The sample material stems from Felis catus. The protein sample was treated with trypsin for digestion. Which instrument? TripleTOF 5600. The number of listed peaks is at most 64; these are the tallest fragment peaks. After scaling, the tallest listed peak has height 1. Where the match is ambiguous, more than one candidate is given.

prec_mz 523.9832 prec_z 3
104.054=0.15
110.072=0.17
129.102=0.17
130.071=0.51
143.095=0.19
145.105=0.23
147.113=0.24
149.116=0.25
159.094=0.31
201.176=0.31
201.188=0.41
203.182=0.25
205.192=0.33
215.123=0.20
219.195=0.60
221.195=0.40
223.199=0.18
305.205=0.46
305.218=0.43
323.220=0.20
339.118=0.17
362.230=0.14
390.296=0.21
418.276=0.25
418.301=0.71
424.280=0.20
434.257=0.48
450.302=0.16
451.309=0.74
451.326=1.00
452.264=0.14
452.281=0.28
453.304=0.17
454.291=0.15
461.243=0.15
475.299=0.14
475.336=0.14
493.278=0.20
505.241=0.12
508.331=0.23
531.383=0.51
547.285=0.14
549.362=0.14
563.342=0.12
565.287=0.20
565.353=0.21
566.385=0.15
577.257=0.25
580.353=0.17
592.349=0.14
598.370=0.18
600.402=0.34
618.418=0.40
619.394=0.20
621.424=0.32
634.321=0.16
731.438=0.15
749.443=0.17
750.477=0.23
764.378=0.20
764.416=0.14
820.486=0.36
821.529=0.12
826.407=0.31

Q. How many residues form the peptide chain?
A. The peptide has 9 residues.

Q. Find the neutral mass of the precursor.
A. 1568.928 Da, from (m/z − 1.00728) × 3.

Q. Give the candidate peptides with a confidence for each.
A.
1. [+304.2054]-ILSMAEGIK[+304.2054]	99%

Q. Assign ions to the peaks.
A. 104.054 immonium M; 390.296 a1+; 418.301 b1+; 451.326 y1+; 531.383 b2+; 600.402 b3-H2O+; 618.418 b3+; 621.424 y3+; 731.438 b4-H2O+; 749.443 b4+; 750.477 y4+; 820.486 b5+

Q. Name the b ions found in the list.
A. b1, b2, b3, b4 and b5.

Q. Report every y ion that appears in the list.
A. y1, y3 and y4.